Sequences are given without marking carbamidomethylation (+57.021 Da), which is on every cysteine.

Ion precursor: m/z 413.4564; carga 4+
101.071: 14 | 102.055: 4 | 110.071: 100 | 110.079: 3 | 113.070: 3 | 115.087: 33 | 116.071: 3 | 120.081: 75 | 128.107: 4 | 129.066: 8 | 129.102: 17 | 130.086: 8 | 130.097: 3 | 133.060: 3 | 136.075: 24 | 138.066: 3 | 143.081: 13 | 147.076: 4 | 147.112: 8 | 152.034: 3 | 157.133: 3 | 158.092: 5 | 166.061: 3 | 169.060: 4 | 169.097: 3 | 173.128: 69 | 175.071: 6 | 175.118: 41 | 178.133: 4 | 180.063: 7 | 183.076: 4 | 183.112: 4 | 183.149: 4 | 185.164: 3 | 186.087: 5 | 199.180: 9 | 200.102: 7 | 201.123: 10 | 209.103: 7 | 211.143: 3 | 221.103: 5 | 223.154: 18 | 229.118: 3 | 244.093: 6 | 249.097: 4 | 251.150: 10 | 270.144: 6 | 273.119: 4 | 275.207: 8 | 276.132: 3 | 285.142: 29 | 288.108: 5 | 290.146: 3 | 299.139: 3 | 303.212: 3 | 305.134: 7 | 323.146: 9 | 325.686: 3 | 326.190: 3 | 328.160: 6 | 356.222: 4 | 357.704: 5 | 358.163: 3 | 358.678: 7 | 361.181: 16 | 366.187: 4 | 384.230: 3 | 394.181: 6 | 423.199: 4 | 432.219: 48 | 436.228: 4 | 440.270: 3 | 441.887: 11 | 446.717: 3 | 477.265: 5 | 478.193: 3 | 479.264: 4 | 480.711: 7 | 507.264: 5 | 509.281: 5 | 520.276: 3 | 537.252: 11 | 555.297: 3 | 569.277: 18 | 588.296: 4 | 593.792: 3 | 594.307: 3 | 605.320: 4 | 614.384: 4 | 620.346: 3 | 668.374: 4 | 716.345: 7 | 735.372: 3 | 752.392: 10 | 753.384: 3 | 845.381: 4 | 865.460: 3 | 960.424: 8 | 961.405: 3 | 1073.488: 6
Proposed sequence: AAGQHIIDEFHAADR, probability 0.99
Molecular formula: C71H107N23O23
Theoretical neutral mass: 1649.7910 Da
Mass error: +3.3 ppm
Bond coverage: 13 of 14
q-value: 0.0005
Observed mass: 1649.796 Da
Stretches of unproven order: none
Assignments: y1 = 175.118, y2 = 290.146, y3 = 361.181, y4 = 432.219, y5 = 569.277, y5++ = 285.142, y6 = 716.345, y6++ = 358.678, y7 = 845.381, y7++ = 423.199, y8 = 960.424, y8++ = 480.711, y9 = 1073.488, y9++ = 537.252, y10++ = 593.792, y11+++ = 441.887, b2 = 143.081, b3 = 200.102, b4 = 328.160, y1-NH3 = 158.092, y2-NH3 = 273.119, a2 = 115.087, int AG = 129.066, int GQ = 186.087, int ID-CO = 201.123, int HA = 209.103, int HI-CO = 223.154, int ID = 229.118, int HI = 251.150, int GQH = 323.146, int IDE = 358.163, int AGQH = 394.181, int GQHI = 436.228, imm(Q) = 101.071, imm(E) = 102.055, imm(H) = 110.071, imm(F) = 120.081

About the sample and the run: The proteins were cleaved with trypsin. Spectra were acquired by HCD fragmentation; the instrument was Q Exactive.